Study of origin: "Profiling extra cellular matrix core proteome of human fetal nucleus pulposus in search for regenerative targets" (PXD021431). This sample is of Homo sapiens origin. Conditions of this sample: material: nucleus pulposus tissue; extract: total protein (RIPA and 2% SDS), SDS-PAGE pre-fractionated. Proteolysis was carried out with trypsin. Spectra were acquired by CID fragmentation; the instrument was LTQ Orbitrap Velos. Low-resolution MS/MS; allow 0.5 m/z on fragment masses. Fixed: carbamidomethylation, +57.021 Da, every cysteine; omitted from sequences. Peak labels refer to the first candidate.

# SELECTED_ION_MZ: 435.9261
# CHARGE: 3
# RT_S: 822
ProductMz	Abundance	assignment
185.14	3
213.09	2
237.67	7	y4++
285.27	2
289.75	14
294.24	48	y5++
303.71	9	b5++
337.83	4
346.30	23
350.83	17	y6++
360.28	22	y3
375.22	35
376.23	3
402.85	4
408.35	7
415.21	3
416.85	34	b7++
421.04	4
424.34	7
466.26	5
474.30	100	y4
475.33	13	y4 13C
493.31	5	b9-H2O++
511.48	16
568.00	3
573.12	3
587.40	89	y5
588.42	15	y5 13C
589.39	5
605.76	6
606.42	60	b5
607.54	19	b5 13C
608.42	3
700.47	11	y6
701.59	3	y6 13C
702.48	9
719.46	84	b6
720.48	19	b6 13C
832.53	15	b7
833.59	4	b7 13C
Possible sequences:
#1 KYLNSILNGKR, probability 99%
Chemical formula: C58H100N18O16
Cleavages seen: 4 of 10
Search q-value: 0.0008
Neutral mass: 1304.756 Da